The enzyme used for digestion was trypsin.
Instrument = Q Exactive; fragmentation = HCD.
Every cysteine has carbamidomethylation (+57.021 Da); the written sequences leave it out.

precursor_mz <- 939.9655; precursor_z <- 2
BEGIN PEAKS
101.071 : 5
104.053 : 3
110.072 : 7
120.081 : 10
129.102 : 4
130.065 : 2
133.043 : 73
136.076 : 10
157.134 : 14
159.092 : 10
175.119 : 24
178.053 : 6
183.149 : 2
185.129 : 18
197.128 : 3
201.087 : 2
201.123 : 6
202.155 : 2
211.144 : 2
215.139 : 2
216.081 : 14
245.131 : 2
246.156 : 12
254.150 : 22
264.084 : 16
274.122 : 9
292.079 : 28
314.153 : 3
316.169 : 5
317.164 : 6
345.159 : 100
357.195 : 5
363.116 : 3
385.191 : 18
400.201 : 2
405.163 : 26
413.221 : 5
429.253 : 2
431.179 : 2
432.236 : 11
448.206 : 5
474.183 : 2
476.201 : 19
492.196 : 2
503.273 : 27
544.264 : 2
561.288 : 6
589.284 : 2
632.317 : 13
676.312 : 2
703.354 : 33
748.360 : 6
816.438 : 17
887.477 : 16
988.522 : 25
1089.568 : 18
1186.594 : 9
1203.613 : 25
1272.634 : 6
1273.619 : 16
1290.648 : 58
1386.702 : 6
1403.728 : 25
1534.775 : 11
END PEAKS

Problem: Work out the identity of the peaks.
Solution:
- 345.159: b(3)
- 133.043: Imm-C(cam)
- 1290.648: y(12)
- 703.354: y(6)
- 292.079: int. CM
- 503.273: y(4)
- 405.163: int. LCM
- 1403.728: y(13)
- 988.522: y(9)
- 1203.613: y(11)
- 175.119: y(1)
- 476.201: b(4)
- 185.129: b(2)
- 1089.568: y(10)
- 816.438: y(7)
- 264.084: int. CM-CO
- 887.477: y(8)
- 1273.619: y(12)-NH3
- 157.134: a(2)
- 632.317: y(5)
- 246.156: y(2)
- 432.236: y(3)
- 1534.775: y(14)
- 159.092: Imm-W
- 274.122: int. LC
- 1186.594: y(11)-NH3
- 1272.634: y(12)-H2O
- 561.288: a(5)
- 1386.702: y(13)-NH3
- 317.164: a(3)
- 201.123: int. LS
- 448.206: a(4)
- 104.053: Imm-M
- 589.284: b(5)
- 492.196: int. CMLS
- 245.131: int. ML
- 676.312: b(6)
- 201.087: int. AE

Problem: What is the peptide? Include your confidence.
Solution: ALCMLSNTTAIAEAWAR (confidence 0.99)